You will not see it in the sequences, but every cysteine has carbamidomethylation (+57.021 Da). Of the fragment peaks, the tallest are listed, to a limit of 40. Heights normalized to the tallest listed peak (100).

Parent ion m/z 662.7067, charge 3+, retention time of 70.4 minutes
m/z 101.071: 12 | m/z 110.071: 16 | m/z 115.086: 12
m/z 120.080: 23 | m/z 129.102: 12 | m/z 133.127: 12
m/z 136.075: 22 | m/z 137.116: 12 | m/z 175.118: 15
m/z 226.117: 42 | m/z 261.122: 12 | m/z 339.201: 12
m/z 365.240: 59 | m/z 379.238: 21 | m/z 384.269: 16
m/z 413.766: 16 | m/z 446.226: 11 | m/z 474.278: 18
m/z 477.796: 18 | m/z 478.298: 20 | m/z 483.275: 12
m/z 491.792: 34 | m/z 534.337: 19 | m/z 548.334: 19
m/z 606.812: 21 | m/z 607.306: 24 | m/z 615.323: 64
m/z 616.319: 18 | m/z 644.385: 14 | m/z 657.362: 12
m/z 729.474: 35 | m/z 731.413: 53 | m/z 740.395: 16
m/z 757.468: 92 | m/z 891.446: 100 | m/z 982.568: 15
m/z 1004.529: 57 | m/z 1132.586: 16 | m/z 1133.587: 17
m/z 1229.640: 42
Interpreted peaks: 175.12 -> y1 +R; 474.28 -> y3 +LW; 731.41 -> y6 +GTV; 891.45 -> y7 +C; 446.23 -> y7^2; 1004.53 -> y8 +I; 1132.59 -> y9 +Q; 1229.64 -> y10 +P; 615.32 -> y10^2; 384.27 -> b3 +RVK; 644.39 -> b5 +PY; 757.47 -> b6 +L; 379.24 -> b6^2; 982.57 -> b8 +PQ; 491.79 -> b8^2; 548.33 -> b9^2 +I; 657.36 -> y5-17; 606.81 -> y10-17^2; 120.08 -> b2-17^2; 483.28 -> b8-17^2; 729.47 -> a6; 226.12 -> PQ internal; 261.12 -> PY internal; 339.20 -> LPQ internal; 101.07 -> immonium Q; 136.08 -> immonium Y; 1133.59 -> y9 M+1
Peptide call: RVKPYLPQICGTVLWR [0.99]
PTMs: only the fixed ones; Bonds covered: 9 of 15; Protein: Splicing factor 3B subunit 1 (SF3B1, O75533); Protein positions: 924-939; Protein's organism: Homo sapiens; Residues whose order the peaks leave open: R1-K3, P4-Y5, G11-V13, L14-W15

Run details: Material from Homo sapiens was analysed. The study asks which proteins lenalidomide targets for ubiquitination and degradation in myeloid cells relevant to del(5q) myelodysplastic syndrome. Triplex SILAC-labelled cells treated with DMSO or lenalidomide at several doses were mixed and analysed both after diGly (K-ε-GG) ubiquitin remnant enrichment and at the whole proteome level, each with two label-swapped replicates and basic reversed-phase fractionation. Conditions of this sample: extract: whole proteome; method: triplex SILAC (light/medium/heavy), basic reversed-phase fractionation, Q Exactive; silac mix: light lenalidomide 1 uM, medium lenalidomide 10 uM, heavy DMSO; fraction: 24. Digestion of the proteins employed trypsin. Dissociation method: HCD.